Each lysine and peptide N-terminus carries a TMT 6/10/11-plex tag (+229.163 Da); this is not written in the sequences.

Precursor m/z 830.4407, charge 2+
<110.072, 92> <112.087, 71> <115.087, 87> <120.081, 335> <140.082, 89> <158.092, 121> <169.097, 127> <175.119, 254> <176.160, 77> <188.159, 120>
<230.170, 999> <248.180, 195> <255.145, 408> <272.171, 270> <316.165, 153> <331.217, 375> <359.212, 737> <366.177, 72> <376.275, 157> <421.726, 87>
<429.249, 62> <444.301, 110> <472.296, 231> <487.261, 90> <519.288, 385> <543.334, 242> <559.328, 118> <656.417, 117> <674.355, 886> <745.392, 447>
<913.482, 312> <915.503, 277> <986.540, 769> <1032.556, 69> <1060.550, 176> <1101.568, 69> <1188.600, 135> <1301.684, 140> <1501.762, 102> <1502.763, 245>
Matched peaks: 175.119 [y1] | 272.171 [y2] | 487.261 [y4] | 915.503 [y8] | 986.540 [y9] | 1101.568 [y10] | 1188.600 [y11] | 1301.684 [y12] | 359.212 [b1] | 472.296 [b2] | 559.328 [b3] | 674.355 [b4] | 745.392 [b5] | 913.482 [b7] | 1060.550 [b8] | 158.092 [y1-NH3] | 255.145 [y2-NH3] | 331.217 [a1] | 444.301 [a2] | 1032.556 [a8] | 169.097 [int(AP)] | 316.165 [int(PAF)] | 429.249 [int(PAFI)] | 112.087 [imm(R-NH3)] | 120.081 [imm(F)] | 230.170 [intact tag]
Top hit: ELSDAPAFISQPR (99%)
PTMs: only the fixed ones; Calculated monoisotopic mass: 1658.8831 Da; Mass error: -9.8 ppm; Source protein: Titin (TTN, A0A5F5PKC5); Protein positions: 34064-34076

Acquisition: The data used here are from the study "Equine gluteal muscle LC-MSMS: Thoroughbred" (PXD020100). The specimen is from Equus caballus. The sample: strain: Thoroughbred; material: gluteus medius muscle; mixed groups: 5 RER-susceptible and 5 control horses in one TMT11 multiplex. For digestion, trypsin was used. The spectra were recorded on Q Exactive HF.